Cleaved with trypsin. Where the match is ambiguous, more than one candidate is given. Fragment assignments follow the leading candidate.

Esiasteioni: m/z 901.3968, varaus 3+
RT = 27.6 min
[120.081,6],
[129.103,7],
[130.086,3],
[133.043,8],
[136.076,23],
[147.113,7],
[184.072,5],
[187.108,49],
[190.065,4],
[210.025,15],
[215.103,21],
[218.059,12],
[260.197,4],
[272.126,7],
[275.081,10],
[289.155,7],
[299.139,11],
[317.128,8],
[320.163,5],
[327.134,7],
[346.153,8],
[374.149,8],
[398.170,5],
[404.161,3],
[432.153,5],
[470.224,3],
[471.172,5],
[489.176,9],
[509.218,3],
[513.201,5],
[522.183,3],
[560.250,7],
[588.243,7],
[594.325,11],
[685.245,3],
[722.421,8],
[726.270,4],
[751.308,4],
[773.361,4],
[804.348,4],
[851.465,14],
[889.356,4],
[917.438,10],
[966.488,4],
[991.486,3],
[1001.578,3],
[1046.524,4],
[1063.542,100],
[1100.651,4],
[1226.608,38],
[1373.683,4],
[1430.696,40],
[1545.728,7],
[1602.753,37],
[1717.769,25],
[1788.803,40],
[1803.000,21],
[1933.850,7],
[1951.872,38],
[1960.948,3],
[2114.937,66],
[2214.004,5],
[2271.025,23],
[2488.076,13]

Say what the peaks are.
immonium F	120.081
y1-H2O	129.103
y1-NH3	130.086
immonium C(cam)	133.043
immonium Y	136.076
y1	147.113
a2	187.108
internal-GC[+57.0215]-CO	190.065
b2	215.103
internal-GC[+57.0215]	218.059
y2	260.197
b3	272.126
internal-GC[+57.0215]G	275.081
y5-NH3++	289.155
internal-YY-CO	299.139
internal-VGC[+57.0215]	317.128
internal-GVY	320.163
internal-YY	327.134
internal-VGC[+57.0215]G	374.149
internal-YYA	398.170
a4	404.161
b4	432.153
internal-PDEK	470.224
b5	489.176
internal-YYAD	513.201
a6	560.250
b6	588.243
y5	594.325
y6	722.421
b7	751.308
y13++	773.361
y7	851.465
y8	966.488
y9-NH3	1046.524
y9	1063.542
y10	1226.608
y11	1373.683
y12	1430.696
y13	1545.728
y14	1602.753
y15	1717.769
y16	1788.803
y17-H2O	1933.850
y17	1951.872
y18	2114.937
y19	2214.004
y20	2271.025
y22	2488.076

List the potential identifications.
DVGC[+57.0215]GVYYADGN[+0.9840]GFYPDEKGNYLK
Confidence: almost certain

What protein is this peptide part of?
Uncharacterized protein (ACA1_116860, L8H641), residues 69 to 92; it is shared, with other genes numbering 2.